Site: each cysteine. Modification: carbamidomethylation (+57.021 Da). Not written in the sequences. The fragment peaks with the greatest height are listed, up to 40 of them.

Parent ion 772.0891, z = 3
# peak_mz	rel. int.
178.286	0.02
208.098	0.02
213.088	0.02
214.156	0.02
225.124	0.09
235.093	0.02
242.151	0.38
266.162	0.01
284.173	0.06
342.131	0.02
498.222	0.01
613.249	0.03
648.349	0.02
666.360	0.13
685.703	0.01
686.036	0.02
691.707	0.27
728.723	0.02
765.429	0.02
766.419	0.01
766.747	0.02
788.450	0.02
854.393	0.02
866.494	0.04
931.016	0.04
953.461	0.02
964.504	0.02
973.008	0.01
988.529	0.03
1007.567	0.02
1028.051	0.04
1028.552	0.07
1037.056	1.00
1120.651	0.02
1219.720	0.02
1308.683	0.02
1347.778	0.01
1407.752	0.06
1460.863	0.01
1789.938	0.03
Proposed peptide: LQPDEGVDIQVLNKVPGLDHK
Estimated confidence: 0.99
Alternative assignments: nothing close
Modified residues: none; Calculated monoisotopic mass: 2313.2329 Da; Error: +5.4 ppm; Explained intensity: 90%; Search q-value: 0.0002; Neutral mass: 2313.245 Da; Residues whose order the peaks leave open: L1-Q2, G6-V7, N13-K14, P16-D19, H20-K21
Matched peaks: 213.088 -> int PD, 214.156 -> a2, 225.124 -> b2-NH3, 242.151 -> b2, 266.162 -> y2-H2O, 284.173 -> y2, 342.131 -> int PDE, 498.222 -> int PDEGV, 613.249 -> int PDEGVD, 648.349 -> y6-H2O, 666.360 -> y6, 691.707 -> y19(3+), 765.429 -> y7, 766.419 -> precursor-NH3(3+), 766.747 -> precursor-NH3(3+) 13C, 788.450 -> y14(2+), 854.393 -> b8, 866.494 -> y16(2+), 931.016 -> y17(2+), 988.529 -> y18(2+), 1007.567 -> y9, 1028.051 -> y19-H2O(2+), 1028.552 -> y19-NH3(2+), 1037.056 -> y19(2+), 1120.651 -> y10, 1219.720 -> y11, 1347.778 -> y12, 1460.863 -> y13

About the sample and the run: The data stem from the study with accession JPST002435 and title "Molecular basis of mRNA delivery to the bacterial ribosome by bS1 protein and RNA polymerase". Material from Escherichia coli was analysed. Sample conditions: fraction: peptide SEC fraction 8. Enzymatic digestion was performed using trypsin. Spectra were recorded on Orbitrap Fusion Lumos using HCD fragmentation.